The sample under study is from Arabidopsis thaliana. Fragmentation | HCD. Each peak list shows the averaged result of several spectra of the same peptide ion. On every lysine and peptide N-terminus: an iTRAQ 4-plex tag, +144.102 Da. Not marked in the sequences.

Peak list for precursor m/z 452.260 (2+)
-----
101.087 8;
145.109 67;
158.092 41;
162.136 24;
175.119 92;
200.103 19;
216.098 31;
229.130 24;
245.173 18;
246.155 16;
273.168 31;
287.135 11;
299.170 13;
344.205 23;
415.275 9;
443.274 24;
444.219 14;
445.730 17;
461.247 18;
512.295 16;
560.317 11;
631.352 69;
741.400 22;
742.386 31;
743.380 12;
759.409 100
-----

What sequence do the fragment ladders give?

The precursor ion at m/z 452.260 carries charge 2+, so its neutral mass is 902.505 Da.

Series: y; read from: C-terminus; start: water plus a proton (19.018):
y1 175.119: +156.101 = R
y2 246.155: +71.036 = A
y4 461.247: +215.092 = a gap that could be N + T, or Q + S
y5 560.317: +99.070 = V
y6 631.352: +71.035 = A
MH+ minus the last y ion: 272.16 = Q with the terminal +144.10

Reading the b ions from the N-terminus, with a proton (1.007) as the start:
b1 273.168: +272.161 = Q with the terminal +144.10
b2 344.205: +71.037 = A
b3 443.274: +99.069 = V

Combined: QAV<215.092>AR. These steps give only the mass of each gap.

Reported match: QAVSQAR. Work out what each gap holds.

215.092 = SQ (calculated 215.091)
Peptide mass: 902.506 Da (calculated).

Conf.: near certain
Fragment matches:
175.119	y1
246.155	y2
461.247	y4
560.317	y5
631.352	y6
273.168	b1
344.205	b2
443.274	b3
158.092	y1-NH3
229.130	y2-NH3
444.219	y4-NH3
512.295	b4-H2O
245.173	a1
415.275	a3
200.103	internal-QA
216.098	internal-SQ
287.135	internal-SQA
145.109	intact tag